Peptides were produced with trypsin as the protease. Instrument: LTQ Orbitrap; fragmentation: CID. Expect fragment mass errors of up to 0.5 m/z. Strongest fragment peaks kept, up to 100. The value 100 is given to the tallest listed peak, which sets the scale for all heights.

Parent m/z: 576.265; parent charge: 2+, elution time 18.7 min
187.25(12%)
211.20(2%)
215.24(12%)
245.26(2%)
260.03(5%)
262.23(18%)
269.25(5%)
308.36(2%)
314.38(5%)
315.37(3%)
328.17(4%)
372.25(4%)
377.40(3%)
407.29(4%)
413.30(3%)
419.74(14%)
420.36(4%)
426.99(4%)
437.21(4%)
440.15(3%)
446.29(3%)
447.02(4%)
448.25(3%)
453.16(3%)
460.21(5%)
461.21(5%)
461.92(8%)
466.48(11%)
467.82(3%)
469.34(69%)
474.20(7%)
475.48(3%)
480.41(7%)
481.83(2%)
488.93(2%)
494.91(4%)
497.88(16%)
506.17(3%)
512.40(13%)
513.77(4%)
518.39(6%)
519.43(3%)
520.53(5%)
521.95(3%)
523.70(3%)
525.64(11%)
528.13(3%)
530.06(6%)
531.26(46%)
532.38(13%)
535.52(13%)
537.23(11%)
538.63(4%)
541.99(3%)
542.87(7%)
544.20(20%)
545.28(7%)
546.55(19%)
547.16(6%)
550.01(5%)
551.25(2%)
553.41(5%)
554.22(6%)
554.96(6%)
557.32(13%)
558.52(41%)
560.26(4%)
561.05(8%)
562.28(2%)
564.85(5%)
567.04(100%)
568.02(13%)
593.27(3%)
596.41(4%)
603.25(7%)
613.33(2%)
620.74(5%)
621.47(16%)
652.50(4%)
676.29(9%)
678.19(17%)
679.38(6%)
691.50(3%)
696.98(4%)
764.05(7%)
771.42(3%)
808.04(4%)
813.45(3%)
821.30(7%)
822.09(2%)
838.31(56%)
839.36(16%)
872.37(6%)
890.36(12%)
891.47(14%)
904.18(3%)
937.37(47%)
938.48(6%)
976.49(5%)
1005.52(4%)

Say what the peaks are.
262.23 → y2 +SR
531.26 → y5 +PGD
678.19 → y6 +M(+15.99)
838.31 → y7 +C(+57.02)
419.74 → y7^2+
937.37 → y8 +V
469.34 → y8^2+
215.24 → b2 +TL
474.20 → b4 +VC(+57.02)
890.36 → b8
821.30 → y7-NH3
603.25 → b5-H2O
872.37 → b8-H2O
187.25 → a2
446.29 → a4
567.04 → p-H2O^2+
532.38 → y5 isotope
679.38 → y6 isotope
839.36 → y7 isotope
938.48 → y8 isotope

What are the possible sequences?
- TLVC(+57.02)M(+15.99)PGDSR	99%

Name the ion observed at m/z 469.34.
m/z 469.34 is y8^2+: the last 8 residues (VCMPGDSR), charge 2+.

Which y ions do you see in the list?
y2, y5, y6, y7 and y8.

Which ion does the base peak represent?
m/z 567.04 corresponds to p-H2O^2+, i.e. the whole peptide after loss of water.

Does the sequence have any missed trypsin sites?
Missed sites: 0.